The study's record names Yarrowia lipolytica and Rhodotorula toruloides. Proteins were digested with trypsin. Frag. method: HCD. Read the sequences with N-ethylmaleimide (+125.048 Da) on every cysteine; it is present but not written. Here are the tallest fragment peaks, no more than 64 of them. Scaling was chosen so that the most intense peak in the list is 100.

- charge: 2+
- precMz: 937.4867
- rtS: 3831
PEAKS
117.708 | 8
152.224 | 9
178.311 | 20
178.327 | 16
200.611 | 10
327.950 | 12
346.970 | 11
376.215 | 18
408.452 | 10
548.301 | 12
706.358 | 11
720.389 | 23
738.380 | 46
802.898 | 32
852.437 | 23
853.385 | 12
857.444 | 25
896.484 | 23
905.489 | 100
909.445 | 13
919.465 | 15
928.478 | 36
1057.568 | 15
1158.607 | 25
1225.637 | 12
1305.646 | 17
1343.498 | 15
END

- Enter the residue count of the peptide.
  18 residues.

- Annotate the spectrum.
  376.215 → y3 +TQK
548.301 → y5 +TA
720.389 → y7 +AT
857.444 → y8 +H
1057.568 → y10 +TV
1158.607 → y11 +T
1305.646 → y12 +M(ox)
738.380 → y14++ +GL
802.898 → y15++ +E
852.437 → y16++ +V
1225.637 → b12
905.489 → prec-CH4SO++
928.478 → prec-H2O++

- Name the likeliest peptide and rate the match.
  GIVEGLM(ox)TTVHATTATQK
P(correct): 99%

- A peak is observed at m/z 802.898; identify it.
  At m/z 802.898: y15++, corresponding to the last 15 residues (EGLMTTVHATTATQK), charge 2+.

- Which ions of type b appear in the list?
  b12.

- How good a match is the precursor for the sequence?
  Error in ppm: -1.4 (calculated m/z 937.4880).